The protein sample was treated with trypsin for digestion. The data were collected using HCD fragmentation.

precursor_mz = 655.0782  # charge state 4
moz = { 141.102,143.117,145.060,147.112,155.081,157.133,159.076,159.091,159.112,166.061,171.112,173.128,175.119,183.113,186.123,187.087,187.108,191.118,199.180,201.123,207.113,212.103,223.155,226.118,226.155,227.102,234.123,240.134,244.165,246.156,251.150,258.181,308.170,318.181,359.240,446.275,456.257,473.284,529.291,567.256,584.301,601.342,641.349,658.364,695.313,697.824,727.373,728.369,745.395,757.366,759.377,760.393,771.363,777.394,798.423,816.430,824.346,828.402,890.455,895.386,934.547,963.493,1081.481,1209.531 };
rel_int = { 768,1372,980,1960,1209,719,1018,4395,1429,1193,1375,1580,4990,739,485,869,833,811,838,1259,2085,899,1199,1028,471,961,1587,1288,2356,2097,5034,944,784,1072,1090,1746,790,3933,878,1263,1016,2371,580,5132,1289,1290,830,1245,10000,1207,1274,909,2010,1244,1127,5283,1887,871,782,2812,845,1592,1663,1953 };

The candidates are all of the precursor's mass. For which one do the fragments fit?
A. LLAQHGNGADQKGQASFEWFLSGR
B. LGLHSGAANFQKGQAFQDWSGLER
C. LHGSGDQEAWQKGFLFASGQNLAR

(C)

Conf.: confident
Ions assigned:
145.060,int. GS
159.076,int. AS
159.091,imm(W)
175.119,y1
186.123,int. KG
223.155,a2
246.156,y2
251.150,b2
308.170,b3
318.181,int. GFL
359.240,y3
446.275,int. KGFL
456.257,y4-NH3
473.284,y4
567.256,b6
601.342,y5
658.364,y6
695.313,b7
697.824,b13++
727.373,y7-H2O
728.369,y7-NH3
745.395,y7
760.393,y14-NH3++
771.363,b14++
798.423,y8-H2O
816.430,y8
824.346,b8
895.386,b9
963.493,y9
1081.481,b10
1209.531,b11